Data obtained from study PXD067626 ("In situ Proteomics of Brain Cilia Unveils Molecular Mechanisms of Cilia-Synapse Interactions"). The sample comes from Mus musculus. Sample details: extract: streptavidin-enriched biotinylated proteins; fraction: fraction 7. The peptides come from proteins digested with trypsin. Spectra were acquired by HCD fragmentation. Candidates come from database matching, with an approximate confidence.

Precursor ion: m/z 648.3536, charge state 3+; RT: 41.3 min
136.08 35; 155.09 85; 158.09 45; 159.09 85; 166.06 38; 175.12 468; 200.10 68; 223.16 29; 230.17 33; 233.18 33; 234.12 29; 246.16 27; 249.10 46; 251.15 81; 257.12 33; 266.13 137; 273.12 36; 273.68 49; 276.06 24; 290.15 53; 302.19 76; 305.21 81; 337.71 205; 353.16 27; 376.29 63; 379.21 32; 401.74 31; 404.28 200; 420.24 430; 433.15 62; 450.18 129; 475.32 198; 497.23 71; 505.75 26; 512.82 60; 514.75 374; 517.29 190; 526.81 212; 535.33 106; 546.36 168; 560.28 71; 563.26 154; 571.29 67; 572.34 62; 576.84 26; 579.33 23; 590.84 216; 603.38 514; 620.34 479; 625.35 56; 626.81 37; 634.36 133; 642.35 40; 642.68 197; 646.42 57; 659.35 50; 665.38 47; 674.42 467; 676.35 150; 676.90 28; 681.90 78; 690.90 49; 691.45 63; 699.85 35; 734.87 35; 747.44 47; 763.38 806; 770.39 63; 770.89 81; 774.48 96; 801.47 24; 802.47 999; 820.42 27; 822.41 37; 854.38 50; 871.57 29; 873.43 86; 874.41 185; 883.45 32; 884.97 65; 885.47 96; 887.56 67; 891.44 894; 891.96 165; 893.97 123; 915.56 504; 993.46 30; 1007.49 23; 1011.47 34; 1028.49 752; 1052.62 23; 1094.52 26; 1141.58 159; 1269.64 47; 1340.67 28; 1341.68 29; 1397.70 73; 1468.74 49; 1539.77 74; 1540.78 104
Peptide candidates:
- (tmtpro)-VAAGAQIHQSLLC(cam)DR (very strong)
Mods: a TMTpro tag on the N-terminus and carbamidomethylation on C13
Molecular formula: C76[13C]7H140N24[15N]2O25S
Calculated mass: 1942.0379 Da
Mass error: +0.5 ppm
Matched intensity: 77%
Bonds covered: 14 of 14
From protein: Translation initiation factor eIF2B subunit epsilon (Eif2b5, Q8CHW4)
Species: Mus musculus
Measured neutral mass: 1942.039 Da
Assigned peaks:
158.09	y1-NH3+
175.12	y1+
200.10	internal-AQ
223.16	internal-IH-CO
251.15	internal-IH
257.12	internal-GAQ
266.13	internal-HQ
273.12	y2-NH3+
276.06	internal-C(cam)D
290.15	y2+
305.21	cleaved tag
353.16	internal-HQS
376.29	a1+
379.21	internal-QIH
404.28	b1+
433.15	y3-NH3+
450.18	y3+
475.32	b2+
505.75	y8-H2O++
514.75	y8++
526.81	b8++
546.36	b3+
563.26	y4+
571.29	y9++
590.84	b9++
603.38	b4+
625.35	b10-H2O++
626.81	y10-NH3++
634.36	b10++
642.35	precursor-H2O+++
642.68	precursor-NH3+++
646.42	a5+
674.42	b5+
676.35	y5+
681.90	b11-H2O++
690.90	b11++
734.87	y13++
747.44	b12++
763.38	y6+
770.39	y14++
770.89	y14++ M+1
774.48	a6+
802.47	b6+
873.43	y7-H2O+
874.41	y7-NH3+
884.97	b14++
885.47	b14++ M+1
887.56	a7+
891.44	y7+
915.56	b7+
1011.47	y8-NH3+
1028.49	y8+
1052.62	b8+
1141.58	y9+
1269.64	y10+
1340.67	y11+
1341.68	y11+ M+1
1397.70	y12+
1468.74	y13+
1539.77	y14+
1540.78	y14+ M+1